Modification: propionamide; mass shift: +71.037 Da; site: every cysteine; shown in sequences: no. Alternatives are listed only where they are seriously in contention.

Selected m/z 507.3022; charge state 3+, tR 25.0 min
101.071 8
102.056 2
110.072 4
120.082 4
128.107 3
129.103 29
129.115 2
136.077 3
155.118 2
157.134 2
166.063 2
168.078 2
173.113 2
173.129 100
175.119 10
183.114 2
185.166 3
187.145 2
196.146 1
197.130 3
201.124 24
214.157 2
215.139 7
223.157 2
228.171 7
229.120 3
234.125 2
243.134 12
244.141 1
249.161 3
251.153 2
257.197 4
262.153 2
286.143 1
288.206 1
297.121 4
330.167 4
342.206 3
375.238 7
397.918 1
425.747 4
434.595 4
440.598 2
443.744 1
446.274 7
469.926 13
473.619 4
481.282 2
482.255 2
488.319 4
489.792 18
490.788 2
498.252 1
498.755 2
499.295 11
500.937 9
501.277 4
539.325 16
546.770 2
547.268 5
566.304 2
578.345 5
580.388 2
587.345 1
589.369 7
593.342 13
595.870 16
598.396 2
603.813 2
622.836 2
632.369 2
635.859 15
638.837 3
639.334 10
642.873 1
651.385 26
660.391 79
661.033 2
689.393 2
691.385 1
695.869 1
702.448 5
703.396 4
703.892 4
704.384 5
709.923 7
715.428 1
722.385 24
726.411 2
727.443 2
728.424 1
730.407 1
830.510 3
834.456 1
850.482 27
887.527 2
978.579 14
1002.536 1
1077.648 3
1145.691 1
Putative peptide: TVELVKKEFASLR, near certain
Modifications: none
Chemical formula: C69H118N18O20
Intensity explained: 66%
Bonds covered: 12 of 12
Measured neutral mass: 1518.885 Da
Peaks accounted for: y1 175.119 | y2 288.206 | y3 375.238 | y4 446.274 | y5 593.342 | y6 722.385 | y7 850.482 | y7²⁺ 425.747 | y8 978.579 | y8²⁺ 489.792 | y9 1077.648 | y9²⁺ 539.325 | y10²⁺ 595.870 | y11²⁺ 660.391 | y11³⁺ 440.598 | y12²⁺ 709.923 | y12³⁺ 473.619 | b2 201.124 | b3 330.167 | y6-H2O 704.384 | y8-NH3²⁺ 481.282 | y11-H2O²⁺ 651.385 | b2-H2O 183.114 | a2 173.129 | internal-EL-CO 215.139 | internal-VK 228.171 | internal-VE 229.120 | internal-EL 243.134 | internal-KK 257.197 | internal-VEL 342.206 | Imm-E 102.056 | Imm-F 120.082 | Imm-R 129.115

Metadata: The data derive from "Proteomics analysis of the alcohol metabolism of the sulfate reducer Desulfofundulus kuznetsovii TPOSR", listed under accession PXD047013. Taxon: Desulfofundulus sp. TPOSR. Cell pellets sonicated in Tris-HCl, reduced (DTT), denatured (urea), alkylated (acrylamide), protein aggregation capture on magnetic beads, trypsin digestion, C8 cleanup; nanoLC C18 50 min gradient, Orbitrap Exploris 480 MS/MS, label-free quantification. Recorded for this sample: strain: TPOSR (DSM 110707); genome: GCF_011393055.1; material: cells; treatment: lactate (20 mM) as electron donor; time: mid-exponential phase. Protease used: trypsin. Acquired on Orbitrap Exploris 480 with HCD.